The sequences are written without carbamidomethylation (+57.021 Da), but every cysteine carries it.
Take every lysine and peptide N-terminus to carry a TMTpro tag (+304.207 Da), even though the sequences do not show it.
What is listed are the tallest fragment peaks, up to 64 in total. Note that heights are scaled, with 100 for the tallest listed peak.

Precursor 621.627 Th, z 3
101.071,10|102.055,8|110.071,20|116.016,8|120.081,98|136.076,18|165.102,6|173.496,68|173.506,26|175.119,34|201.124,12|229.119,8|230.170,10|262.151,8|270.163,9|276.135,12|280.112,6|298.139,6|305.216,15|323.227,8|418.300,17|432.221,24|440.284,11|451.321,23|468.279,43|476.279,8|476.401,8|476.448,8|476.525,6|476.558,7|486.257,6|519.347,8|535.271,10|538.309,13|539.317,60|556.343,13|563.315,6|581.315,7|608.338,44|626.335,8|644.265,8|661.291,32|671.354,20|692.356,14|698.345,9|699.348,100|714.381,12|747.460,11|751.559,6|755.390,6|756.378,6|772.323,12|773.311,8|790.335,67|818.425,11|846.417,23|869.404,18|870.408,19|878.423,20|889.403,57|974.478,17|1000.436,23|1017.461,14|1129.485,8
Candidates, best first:
* YACFQVENDQER, probability 99%
Chemical formula: C73[13C]7H120N20[15N]2O27S
Intensity explained: 60%
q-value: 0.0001
Species: Mus musculus
Assignments: 175.119: y1 | 432.221: y3 | 661.291: y5 | 790.335: y6 | 889.403: y7 | 1017.461: y8 | 468.279: b1 | 539.317: b2 | 699.348: b3 | 846.417: b4 | 974.478: b5 | 644.265: y5-NH3 | 772.323: y6-H2O | 773.311: y6-NH3 | 1000.436: y8-NH3 | 440.284: a1 | 671.354: a3 | 818.425: a4 | 201.124: int VE-CO | 229.119: int VE | 276.135: int FQ | 101.071: Q immonium | 102.055: E immonium | 120.081: F immonium | 136.076: Y immonium | 305.216: cleaved tag
Likely co-fragmented peptide: NGSEADIDESLYSR [z=3] - 262.151: y2 | 476.279: b2 | 563.315: b3 | 692.356: b4 | 869.404: y7 | 878.423: b6

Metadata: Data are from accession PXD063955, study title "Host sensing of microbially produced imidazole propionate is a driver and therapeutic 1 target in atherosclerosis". Sample origin: Mus musculus. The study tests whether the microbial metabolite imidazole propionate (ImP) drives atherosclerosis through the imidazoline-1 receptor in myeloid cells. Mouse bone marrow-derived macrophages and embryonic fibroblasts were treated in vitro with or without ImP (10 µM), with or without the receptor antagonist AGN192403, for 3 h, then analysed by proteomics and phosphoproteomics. Proteins were proteolysed with trypsin. Spectra were recorded on Orbitrap Fusion using HCD fragmentation.